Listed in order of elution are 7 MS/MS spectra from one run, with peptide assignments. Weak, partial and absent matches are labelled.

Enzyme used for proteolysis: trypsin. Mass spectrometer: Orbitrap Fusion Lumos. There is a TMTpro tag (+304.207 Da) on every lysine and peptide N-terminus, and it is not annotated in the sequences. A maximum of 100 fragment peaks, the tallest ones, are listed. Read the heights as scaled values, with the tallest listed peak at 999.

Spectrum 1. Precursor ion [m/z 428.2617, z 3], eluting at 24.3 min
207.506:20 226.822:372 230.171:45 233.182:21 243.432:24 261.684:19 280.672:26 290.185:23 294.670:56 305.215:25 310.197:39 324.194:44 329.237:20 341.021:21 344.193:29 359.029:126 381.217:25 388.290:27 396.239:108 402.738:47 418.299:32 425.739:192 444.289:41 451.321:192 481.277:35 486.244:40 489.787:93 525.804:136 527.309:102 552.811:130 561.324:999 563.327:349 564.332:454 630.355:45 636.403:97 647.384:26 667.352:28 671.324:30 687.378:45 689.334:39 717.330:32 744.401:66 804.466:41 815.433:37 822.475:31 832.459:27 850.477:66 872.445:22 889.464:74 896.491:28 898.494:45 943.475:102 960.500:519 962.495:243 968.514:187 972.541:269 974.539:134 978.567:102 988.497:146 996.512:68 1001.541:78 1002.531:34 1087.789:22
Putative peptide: RGEGGAK
Probability correct: 50%
Could also be: none of these - 50%
Neutral mass: 1281.763 Da
Marked peaks:
- 261.684: y(2)++
- 305.215: tag ion
- 310.197: y(4)-NH3++
- 324.194: b(3)++
- 344.193: b(4)-NH3++
- 381.217: b(5)++
- 402.738: y(6)-H2O++
- 451.321: y(1)
- 630.355: b(3)-NH3
- 636.403: y(4)
- 647.384: b(3)
- 687.378: b(4)-NH3
- 744.401: b(5)-NH3
- 804.466: y(6)-H2O
- 815.433: b(6)-NH3
- 822.475: y(6)
- 832.459: b(6)

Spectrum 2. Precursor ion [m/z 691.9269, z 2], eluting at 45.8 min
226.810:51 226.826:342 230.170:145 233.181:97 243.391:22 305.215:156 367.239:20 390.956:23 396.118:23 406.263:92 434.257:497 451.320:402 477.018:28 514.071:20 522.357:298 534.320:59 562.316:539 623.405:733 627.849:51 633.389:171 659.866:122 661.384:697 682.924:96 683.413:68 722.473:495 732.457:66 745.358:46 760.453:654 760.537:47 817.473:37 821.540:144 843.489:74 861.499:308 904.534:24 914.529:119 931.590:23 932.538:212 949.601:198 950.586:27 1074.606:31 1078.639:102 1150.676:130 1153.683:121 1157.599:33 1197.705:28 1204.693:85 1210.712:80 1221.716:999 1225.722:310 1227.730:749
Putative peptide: EQVVTAK
Probability correct: 95%
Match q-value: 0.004
Neutral mass: 1381.839 Da
Marked peaks:
- 305.215: tag ion
- 406.263: a(1)
- 434.257: b(1)
- 451.320: y(1)
- 522.357: y(2)
- 534.320: a(2)
- 562.316: b(2)
- 623.405: y(3)
- 633.389: a(3)
- 661.384: b(3)
- 682.924: precursor-H2O++
- 683.413: precursor-NH3++
- 722.473: y(4)
- 732.457: a(4)
- 760.453: b(4)
- 821.540: y(5)
- 843.489: b(5)-H2O
- 861.499: b(5)
- 914.529: b(6)-H2O
- 931.590: y(6)-H2O
- 932.538: b(6)
- 949.601: y(6)

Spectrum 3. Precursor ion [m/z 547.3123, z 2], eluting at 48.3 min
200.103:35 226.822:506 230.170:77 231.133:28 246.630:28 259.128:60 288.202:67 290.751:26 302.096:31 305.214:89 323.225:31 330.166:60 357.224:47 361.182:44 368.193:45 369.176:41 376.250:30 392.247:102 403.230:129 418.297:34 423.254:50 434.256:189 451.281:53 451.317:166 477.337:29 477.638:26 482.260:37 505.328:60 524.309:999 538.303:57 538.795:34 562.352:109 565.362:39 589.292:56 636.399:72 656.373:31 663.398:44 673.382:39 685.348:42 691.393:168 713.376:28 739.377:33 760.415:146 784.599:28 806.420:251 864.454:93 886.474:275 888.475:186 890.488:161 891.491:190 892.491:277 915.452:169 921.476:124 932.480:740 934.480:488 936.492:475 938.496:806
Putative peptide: LSGEDLR
Probability correct: 30%
Could also be: none of these - 70%
Neutral mass: 1092.610 Da
Marked peaks:
- 288.202: y(2)
- 305.214: tag ion
- 403.230: y(3)
- 418.297: b(1)
- 477.337: a(2)
- 505.328: b(2)
- 538.303: precursor-H2O++
- 538.795: precursor-NH3++
- 562.352: b(3)
- 589.292: y(5)
- 663.398: a(4)
- 673.382: b(4)-H2O
- 691.393: b(4)
- 806.420: b(5)

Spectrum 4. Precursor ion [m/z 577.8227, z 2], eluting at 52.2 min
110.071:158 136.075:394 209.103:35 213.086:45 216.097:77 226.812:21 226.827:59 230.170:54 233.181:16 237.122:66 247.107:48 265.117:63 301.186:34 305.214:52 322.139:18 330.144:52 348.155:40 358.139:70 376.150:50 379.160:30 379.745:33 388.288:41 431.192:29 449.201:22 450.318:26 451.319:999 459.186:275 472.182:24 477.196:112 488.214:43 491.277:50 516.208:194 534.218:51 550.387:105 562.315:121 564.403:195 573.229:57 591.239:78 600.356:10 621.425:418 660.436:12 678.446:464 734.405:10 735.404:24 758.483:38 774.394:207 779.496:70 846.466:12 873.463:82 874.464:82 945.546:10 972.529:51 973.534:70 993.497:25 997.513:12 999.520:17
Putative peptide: no reliable match
Neutral mass: 1153.631 Da
A peptide near this m/z would explain some peaks: GEAPDVVHAVK, charge 3, m/z 577.34; its peaks: y(1) 451.319, b(2) 491.277, y(2) 550.387, b(3) 562.315, y(3) 621.425, y(4) 758.483, b(5) 774.394, b(6) 873.463, b(7) 972.529

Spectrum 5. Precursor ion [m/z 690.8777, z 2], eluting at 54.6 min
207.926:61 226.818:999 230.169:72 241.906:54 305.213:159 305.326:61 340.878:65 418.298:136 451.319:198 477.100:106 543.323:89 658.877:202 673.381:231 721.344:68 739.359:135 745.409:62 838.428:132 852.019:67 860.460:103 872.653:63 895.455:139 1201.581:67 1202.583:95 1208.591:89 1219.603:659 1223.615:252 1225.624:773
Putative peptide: SESMVGPLTR
Probability correct: 90%
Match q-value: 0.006
Neutral mass: 1379.741 Da
Marked peaks:
- 305.213: tag ion
- 543.323: y(5)
- 721.344: b(4)-H2O
- 739.359: b(4)
- 838.428: b(5)
- 860.460: y(8)
- 895.455: b(6)

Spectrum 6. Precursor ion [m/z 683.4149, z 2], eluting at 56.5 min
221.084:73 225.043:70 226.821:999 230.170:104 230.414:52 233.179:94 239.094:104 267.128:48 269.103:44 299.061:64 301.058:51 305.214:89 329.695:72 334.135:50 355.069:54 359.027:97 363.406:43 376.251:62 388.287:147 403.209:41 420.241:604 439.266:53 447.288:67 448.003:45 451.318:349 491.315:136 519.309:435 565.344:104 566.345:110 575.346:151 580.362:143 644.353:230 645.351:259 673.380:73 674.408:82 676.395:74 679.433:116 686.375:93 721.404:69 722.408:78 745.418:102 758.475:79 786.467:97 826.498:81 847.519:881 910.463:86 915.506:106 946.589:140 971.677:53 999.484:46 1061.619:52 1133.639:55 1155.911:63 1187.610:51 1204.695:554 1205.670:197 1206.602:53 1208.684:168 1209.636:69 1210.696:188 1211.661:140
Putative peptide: DVPGIEK
Probability correct: 45%
Could also be: none of these - 55%
Neutral mass: 1364.815 Da
Marked peaks:
- 305.214: tag ion
- 420.241: b(1)
- 451.318: y(1)
- 491.315: a(2)
- 519.309: b(2)
- 580.362: y(2)
- 673.380: b(4)
- 674.408: precursor-H2O++
- 758.475: a(5)
- 786.467: b(5)
- 847.519: y(5)
- 915.506: b(6)
- 946.589: y(6)

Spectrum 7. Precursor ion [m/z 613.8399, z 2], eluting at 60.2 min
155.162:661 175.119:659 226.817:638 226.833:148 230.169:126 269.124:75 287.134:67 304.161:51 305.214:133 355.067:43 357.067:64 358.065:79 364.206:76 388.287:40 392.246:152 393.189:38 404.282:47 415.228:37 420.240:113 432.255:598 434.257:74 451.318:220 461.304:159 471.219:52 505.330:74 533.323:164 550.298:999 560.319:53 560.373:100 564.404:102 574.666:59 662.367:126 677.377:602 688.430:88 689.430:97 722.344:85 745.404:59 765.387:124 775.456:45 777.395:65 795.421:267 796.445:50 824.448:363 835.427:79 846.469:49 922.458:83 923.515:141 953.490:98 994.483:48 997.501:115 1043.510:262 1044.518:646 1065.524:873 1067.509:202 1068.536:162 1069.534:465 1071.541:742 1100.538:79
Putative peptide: SIGDFVER
Probability correct: 85%
Could also be: none of these - 15%
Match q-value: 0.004
Neutral mass: 1225.665 Da
Marked peaks:
- 175.119: y(1)
- 287.134: y(2)-NH3
- 304.161: y(2)
- 305.214: tag ion
- 392.246: b(1)
- 505.330: b(2)
- 550.298: y(4)
- 677.377: b(4)
- 722.344: y(6)
- 824.448: b(5)
- 835.427: y(7)
- 923.515: b(6)